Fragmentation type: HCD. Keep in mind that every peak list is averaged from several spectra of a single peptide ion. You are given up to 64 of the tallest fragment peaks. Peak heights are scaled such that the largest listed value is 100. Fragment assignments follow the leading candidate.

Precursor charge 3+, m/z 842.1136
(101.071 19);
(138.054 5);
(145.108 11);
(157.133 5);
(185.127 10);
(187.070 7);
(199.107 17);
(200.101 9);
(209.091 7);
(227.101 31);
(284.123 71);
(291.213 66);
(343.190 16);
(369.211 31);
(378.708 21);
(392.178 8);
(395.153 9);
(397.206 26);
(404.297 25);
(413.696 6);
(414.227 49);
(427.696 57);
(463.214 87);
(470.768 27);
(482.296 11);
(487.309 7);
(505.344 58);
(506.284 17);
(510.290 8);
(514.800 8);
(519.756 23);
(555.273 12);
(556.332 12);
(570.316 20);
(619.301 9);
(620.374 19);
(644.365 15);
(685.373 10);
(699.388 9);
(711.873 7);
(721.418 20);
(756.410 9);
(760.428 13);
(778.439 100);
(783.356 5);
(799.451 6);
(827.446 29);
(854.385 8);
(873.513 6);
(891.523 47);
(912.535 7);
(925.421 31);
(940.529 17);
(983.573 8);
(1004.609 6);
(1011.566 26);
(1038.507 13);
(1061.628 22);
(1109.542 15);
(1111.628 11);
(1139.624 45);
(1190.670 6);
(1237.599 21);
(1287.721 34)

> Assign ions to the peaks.
- 291.213: y1 +K[+144.1021]
- 404.297: y2 +L
- 505.344: y3 +T
- 620.374: y4 +D
- 721.418: y5 +T
- 778.439: y6 +G
- 891.523: y7 +L
- 1004.609: y8 +L
- 1061.628: y9 +G
- 1190.670: y10 +E
- 1287.721: y11 +P
- 644.365: y11++
- 487.309: b3 +[+144.1021]-RSV
- 392.178: b5++ +S[+79.9663]E
- 854.385: b6 +A
- 427.696: b6++
- 925.421: b7 +A
- 463.214: b7++
- 1038.507: b8 +L
- 519.756: b8++
- 1109.542: b9 +A
- 555.273: b9++
- 1237.599: b10 +Q
- 619.301: b10++
- 760.428: y6-H2O
- 873.513: y7-H2O
- 699.388: y12-H2O++
- 556.332: b4-H3PO4
- 685.373: b5-H3PO4
- 343.190: b5-H3PO4++
- 756.410: b6-H3PO4
- 378.708: b6-H3PO4++
- 827.446: b7-H3PO4
- 414.227: b7-H3PO4++
- 940.529: b8-H3PO4
- 470.768: b8-H3PO4++
- 1011.566: b9-H3PO4
- 506.284: b9-H3PO4++
- 1139.624: b10-H3PO4
- 570.316: b10-H3PO4++
- 711.873: b13-H3PO4++
- 157.133: internal-AL-CO
- 185.127: internal-AL
- 187.070: internal-EG
- 199.107: internal-PE-CO
- 200.101: internal-AQ
- 209.091: internal-PE-H2O
- 227.101: internal-PE
- 284.123: internal-PEG
- 397.206: internal-PEGL
- 510.290: internal-PEGLL
- 101.071: imm. Q
- 145.108: whole tag

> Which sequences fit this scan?
[+144.1021]-RSVS[+79.9663]EAALAQPEGLLGTDTLK[+144.1021] [85%]; [+144.1021]-RS[+79.9663]VSEAALAQPEGLLGTDTLK[+144.1021] [15%]

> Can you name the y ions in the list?
y1, y2, y3, y4, y5, y6, y7, y8, y9, y10 and y11.